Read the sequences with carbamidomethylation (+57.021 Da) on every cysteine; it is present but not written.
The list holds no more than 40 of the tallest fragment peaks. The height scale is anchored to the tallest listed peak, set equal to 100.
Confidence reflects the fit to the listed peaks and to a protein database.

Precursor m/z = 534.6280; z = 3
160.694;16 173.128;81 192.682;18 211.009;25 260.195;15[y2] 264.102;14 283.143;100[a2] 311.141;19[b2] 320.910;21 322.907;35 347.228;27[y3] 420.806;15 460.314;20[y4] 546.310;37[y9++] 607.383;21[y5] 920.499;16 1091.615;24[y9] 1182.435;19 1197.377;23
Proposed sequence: FYSINQNKFISLK
Reliability: very high
Modifications: none; Explained intensity: 48%; Bonds covered: 6 of 12; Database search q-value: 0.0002; Observed mass: 1600.862 Da

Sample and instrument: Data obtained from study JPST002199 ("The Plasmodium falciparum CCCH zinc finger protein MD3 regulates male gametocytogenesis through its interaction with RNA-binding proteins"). Conditions of this sample: organism: Plasmodium falciparum. The protease here was trypsin. Fragmentation technique: HCD.